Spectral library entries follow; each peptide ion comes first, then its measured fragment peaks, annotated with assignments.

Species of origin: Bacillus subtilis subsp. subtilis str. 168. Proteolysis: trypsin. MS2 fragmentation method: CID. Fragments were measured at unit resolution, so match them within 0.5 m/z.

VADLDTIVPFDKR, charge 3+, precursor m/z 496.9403
> mz=171.10 int=40 (b2)
> mz=257.13 int=31
> mz=260.23 int=19
> mz=285.18 int=61
> mz=286.17 int=28
> mz=303.23 int=27 (y2)
> mz=322.67 int=19
> mz=331.91 int=43
> mz=335.32 int=26
> mz=348.99 int=24
> mz=350.17 int=20
> mz=383.27 int=19
> mz=398.16 int=31
> mz=415.72 int=25
> mz=432.42 int=19
> mz=438.36 int=24
> mz=448.33 int=47
> mz=451.41 int=21
> mz=452.59 int=25
> mz=458.36 int=32
> mz=460.59 int=33
> mz=466.91 int=45
> mz=468.19 int=24
> mz=469.36 int=43
> mz=471.12 int=47
> mz=473.70 int=37
> mz=474.93 int=43
> mz=475.90 int=48
> mz=478.34 int=73
> mz=479.26 int=91 (y8-H2O 2+)
> mz=480.33 int=20
> mz=481.50 int=40
> mz=482.38 int=30
> mz=484.91 int=83
> mz=485.94 int=26
> mz=487.56 int=134
> mz=488.40 int=84
> mz=490.46 int=23
> mz=545.70 int=63
> mz=576.45 int=22
> mz=585.95 int=27
> mz=595.29 int=97
> mz=602.37 int=58
> mz=602.97 int=19
> mz=614.20 int=28
> mz=615.08 int=49
> mz=622.23 int=26
> mz=623.07 int=26
> mz=638.55 int=23
> mz=642.89 int=43
> mz=643.59 int=27
> mz=651.08 int=33
> mz=659.99 int=999 (y11 2+)
> mz=661.14 int=29
> mz=662.38 int=72 (y5)
> mz=663.37 int=20 (y5 13C)
> mz=671.50 int=30
> mz=686.74 int=32
> mz=687.86 int=24
> mz=695.56 int=391 (y12 2+)
> mz=708.47 int=108
> mz=709.60 int=24
> mz=728.45 int=20 (b7)
> mz=759.54 int=19
Certainty: secure, 99%

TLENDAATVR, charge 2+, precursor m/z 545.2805
> mz=175.11 int=34 (y1)
> mz=187.09 int=214 (a2)
> mz=215.16 int=191 (b2)
> mz=258.18 int=48
> mz=260.21 int=46
> mz=274.28 int=50 (y2)
> mz=286.09 int=126
> mz=294.22 int=30
> mz=295.16 int=33
> mz=303.29 int=29
> mz=311.16 int=22
> mz=314.21 int=21
> mz=343.43 int=24
> mz=344.20 int=98 (b3)
> mz=345.21 int=71
> mz=375.24 int=212 (y3)
> mz=395.20 int=88
> mz=399.21 int=39
> mz=411.99 int=31
> mz=413.17 int=62
> mz=429.25 int=26
> mz=430.34 int=74 (a4)
> mz=438.21 int=121 (y8 2+)
> mz=446.31 int=192 (y4)
> mz=456.38 int=25
> mz=458.26 int=46 (b4)
> mz=471.37 int=30
> mz=473.70 int=32
> mz=483.29 int=44
> mz=486.41 int=30
> mz=492.64 int=21
> mz=494.81 int=96 (y9 2+)
> mz=499.45 int=23
> mz=501.39 int=27
> mz=510.17 int=53
> mz=517.35 int=152 (y5)
> mz=518.50 int=30 (y5 13C)
> mz=523.07 int=33
> mz=527.38 int=274
> mz=528.33 int=115
> mz=533.04 int=32
> mz=536.11 int=492 (precursor-H2O 2+)
> mz=536.83 int=107
> mz=573.26 int=88 (b5)
> mz=609.23 int=26
> mz=626.43 int=45
> mz=627.33 int=53 (b6-NH3)
> mz=631.24 int=21
> mz=632.46 int=98 (y6)
> mz=644.26 int=39 (b6)
> mz=659.18 int=80
> mz=680.35 int=22
> mz=697.42 int=31 (b7-H2O)
> mz=698.35 int=47 (b7-NH3)
> mz=709.64 int=79
> mz=710.50 int=23
> mz=715.33 int=40 (b7)
> mz=746.44 int=417 (y7)
> mz=826.51 int=22
> mz=857.55 int=34
> mz=858.54 int=32
> mz=860.57 int=50
> mz=875.47 int=999 (y8)
> mz=876.33 int=24 (y8 13C)
Certainty: secure, 99%

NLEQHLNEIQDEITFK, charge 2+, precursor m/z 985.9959
> mz=395.21 int=237 (y3)
> mz=508.42 int=181 (y4)
> mz=518.30 int=115
> mz=622.46 int=110 (b5)
> mz=637.39 int=296 (y5)
> mz=638.44 int=95 (y5 13C)
> mz=690.45 int=88
> mz=717.44 int=96 (b6-H2O)
> mz=718.51 int=90
> mz=735.53 int=322 (b6)
> mz=744.19 int=180 (y12 2+)
> mz=752.62 int=281 (y6)
> mz=755.54 int=96
> mz=799.18 int=332 (y13-H2O 2+)
> mz=800.01 int=91
> mz=807.98 int=165 (y13 2+)
> mz=808.69 int=101
> mz=848.51 int=90
> mz=849.50 int=120 (b7)
> mz=854.96 int=118
> mz=863.67 int=200
> mz=864.55 int=123
> mz=866.54 int=167
> mz=867.57 int=121
> mz=872.65 int=190 (y14 2+)
> mz=880.60 int=164 (y7)
> mz=902.93 int=264
> mz=921.07 int=138
> mz=929.20 int=110 (y15 2+)
> mz=933.37 int=133
> mz=934.42 int=214
> mz=941.66 int=130
> mz=950.81 int=999
> mz=955.78 int=108
> mz=959.85 int=273
> mz=961.24 int=185
> mz=963.75 int=102
> mz=967.61 int=122
> mz=968.85 int=490
> mz=969.85 int=106
> mz=976.54 int=157
> mz=993.55 int=112 (y8)
> mz=1031.92 int=119
> mz=1074.82 int=123
> mz=1091.66 int=242 (b9)
> mz=1104.64 int=121 (y9-H2O)
> mz=1105.82 int=176
> mz=1122.64 int=182 (y9)
> mz=1165.88 int=106
> mz=1219.70 int=181 (b10)
> mz=1220.75 int=113 (b10 13C)
> mz=1227.14 int=95
> mz=1236.73 int=657 (y10)
> mz=1237.81 int=202 (y10 13C)
> mz=1317.85 int=136
> mz=1334.66 int=237 (b11)
> mz=1335.68 int=142 (b11 13C)
> mz=1349.85 int=385 (y11)
> mz=1350.71 int=105 (y11 13C)
> mz=1486.91 int=400 (y12)
> mz=1487.89 int=129 (y12 13C)
> mz=1559.85 int=120 (b13-NH3)
> mz=1577.02 int=136 (b13)
> mz=1577.98 int=100 (b13 13C)
Certainty: secure, 99%